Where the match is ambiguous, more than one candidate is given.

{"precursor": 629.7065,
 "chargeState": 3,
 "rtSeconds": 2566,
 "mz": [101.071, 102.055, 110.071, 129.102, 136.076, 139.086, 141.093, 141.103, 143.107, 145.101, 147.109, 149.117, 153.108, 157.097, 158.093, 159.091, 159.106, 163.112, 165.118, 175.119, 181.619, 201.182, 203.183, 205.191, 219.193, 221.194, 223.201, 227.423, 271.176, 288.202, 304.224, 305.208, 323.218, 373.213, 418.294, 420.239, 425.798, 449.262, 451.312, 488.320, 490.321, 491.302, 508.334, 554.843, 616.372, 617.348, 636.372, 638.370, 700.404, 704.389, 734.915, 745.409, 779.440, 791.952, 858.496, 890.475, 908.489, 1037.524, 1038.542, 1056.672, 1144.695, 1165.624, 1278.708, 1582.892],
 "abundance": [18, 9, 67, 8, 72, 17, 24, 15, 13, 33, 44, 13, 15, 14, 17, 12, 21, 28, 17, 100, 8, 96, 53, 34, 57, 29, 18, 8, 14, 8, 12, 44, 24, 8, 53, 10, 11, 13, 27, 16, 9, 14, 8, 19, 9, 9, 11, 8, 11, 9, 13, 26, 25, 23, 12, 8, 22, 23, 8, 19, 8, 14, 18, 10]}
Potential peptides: {"[+304.2054]-LK[+304.2054]EEYQSLIR": "99%"}
Modifications: an iTRAQ 8-plex tag on the N-terminus and an iTRAQ 8-plex tag on K2
Calculated mass: 1886.1087 Da
Share of listed intensity explained: 35%
Cleavages seen: 8 of 9
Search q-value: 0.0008
From protein: Ubiquitin-fold modifier-conjugating enzyme 1 (UFC1, A0A8C2N750)
Residues: 32-41
Measured neutral mass: 1886.098 Da
Annotated peaks: {"y_1": 175.12, "immonium Y": 136.08, "b_1": 418.29, "y_6": 779.44, "y_8": 1037.52, "b_8-17^2": 791.95, "y_7": 908.49, "b_4^2": 554.84, "immonium Q": 101.07, "y_1-17": 158.09, "y_4": 488.32, "y_2-17": 271.18, "b_7-18^2": 734.92, "b_5^2": 636.37, "b_2^2": 425.80, "b_6^2": 700.40, "b_8-17": 1582.89, "y_5": 616.37, "b_3^2": 490.32, "immonium E": 102.06, "y_2": 288.20, "y_7-18": 890.48}

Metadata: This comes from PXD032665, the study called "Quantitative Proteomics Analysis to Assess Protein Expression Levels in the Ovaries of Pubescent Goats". The sample comes from Capra hircus. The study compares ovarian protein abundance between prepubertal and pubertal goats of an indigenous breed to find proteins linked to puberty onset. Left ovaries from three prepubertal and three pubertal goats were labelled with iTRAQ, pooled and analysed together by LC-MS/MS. The protease used was trypsin. Acquisition instrument: Q Exactive HF.